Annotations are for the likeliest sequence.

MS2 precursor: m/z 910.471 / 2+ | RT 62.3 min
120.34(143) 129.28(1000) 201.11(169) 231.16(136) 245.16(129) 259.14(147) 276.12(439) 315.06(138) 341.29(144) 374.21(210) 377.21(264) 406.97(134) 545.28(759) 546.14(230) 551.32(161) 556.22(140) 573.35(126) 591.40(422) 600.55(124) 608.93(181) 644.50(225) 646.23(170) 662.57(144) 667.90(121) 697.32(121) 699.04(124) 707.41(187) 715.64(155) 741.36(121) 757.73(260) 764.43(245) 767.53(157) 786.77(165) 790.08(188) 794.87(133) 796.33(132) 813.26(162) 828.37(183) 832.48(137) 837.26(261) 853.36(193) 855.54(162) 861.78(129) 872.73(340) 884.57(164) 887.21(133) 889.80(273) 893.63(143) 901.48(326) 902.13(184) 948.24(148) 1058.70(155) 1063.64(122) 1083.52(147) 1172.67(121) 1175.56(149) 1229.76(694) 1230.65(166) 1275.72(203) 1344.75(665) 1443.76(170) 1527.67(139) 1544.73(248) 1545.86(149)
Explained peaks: 374.21 [y3 +NLK] | 545.28 [y5 +GN] | 644.50 [y6 +V] | 757.73 [y7 +L] | 872.73 [y8 +D] | 1058.70 [y9 +W] | 1172.67 [y10 +N] | 1229.76 [y11 +G] | 1344.75 [y12 +D] | 1443.76 [y13 +V] | 1544.73 [y14 +T] | 837.26 [y15(2+) +K] | 276.12 [b2 +FK] | 377.21 [b3 +T] | 591.40 [b5 +VD] | 1063.64 [b9] | 1275.72 [b11 +LV] | 129.28 [y1-18] | 855.54 [y8-17] | 259.14 [b2-17] | 573.35 [b5-18] | 901.48 [parent-18(2+)] | 546.14 [y5 13C] | 1230.65 [y11 13C] | 1545.86 [y14 13C]
Best candidate: FKTVDGNWDLVGNNLK [99%]
Modifications: none
Monoisotopic mass: 1818.9264 Da
Matched intensity: 57%
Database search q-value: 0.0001
Protein: Catalase (katA, A0A1S1NVM4)
Position in protein: 122-137
Organism: Methylorubrum extorquens

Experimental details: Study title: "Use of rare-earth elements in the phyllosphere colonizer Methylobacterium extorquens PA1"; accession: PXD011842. Biological source: Methylorubrum extorquens PA1. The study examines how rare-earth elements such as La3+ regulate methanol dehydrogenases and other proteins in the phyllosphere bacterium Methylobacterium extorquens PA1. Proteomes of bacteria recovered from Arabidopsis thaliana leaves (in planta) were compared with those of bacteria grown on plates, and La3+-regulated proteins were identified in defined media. Sample details: strain: PA1; material: bacterial cells. The protein sample was treated with trypsin for digestion. Acquired on Orbitrap Fusion with HCD. Fragments were measured at unit resolution, so match them within 0.5 m/z.